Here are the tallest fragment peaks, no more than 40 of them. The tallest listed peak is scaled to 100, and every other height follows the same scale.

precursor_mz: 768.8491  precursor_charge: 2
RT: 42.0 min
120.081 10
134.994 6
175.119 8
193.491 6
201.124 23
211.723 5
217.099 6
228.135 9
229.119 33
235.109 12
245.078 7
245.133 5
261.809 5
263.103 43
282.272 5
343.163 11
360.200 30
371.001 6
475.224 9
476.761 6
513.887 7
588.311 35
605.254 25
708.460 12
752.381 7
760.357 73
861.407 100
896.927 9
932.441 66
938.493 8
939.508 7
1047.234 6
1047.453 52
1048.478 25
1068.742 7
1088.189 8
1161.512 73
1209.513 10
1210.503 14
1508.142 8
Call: FDINDATGDLDANR
Certainty: 0.99
PTMs: none | Chemical formula: C63H97N19O26 | Theoretical neutral mass: 1535.6852 Da | Precursor mass error: -1.0 ppm | Cleavages seen: 9 of 13 | From protein: Transformation/transcription domain-associated protein (TRRAP, Q9Y4A5) | Organism: Homo sapiens | Order taken from the database: F1-D2, N4-D5, G8-D9, A12-N13
Matched peaks: 861.41 (y8); 760.36 (y7); 1161.51 (y11); 932.44 (y9); 263.10 (b2); 588.31 (y5); 229.12 (int(DI)); 360.20 (y3); 605.25 (b5); 201.12 (int(DI-CO)); 235.11 (a2); 343.16 (int(DIN)); 120.08 (imm F); 475.22 (y4); 228.14 (int(IN)); 175.12 (y1)

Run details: This one is from Homo sapiens. Proteins were digested with trypsin. Method used for fragmentation: HCD.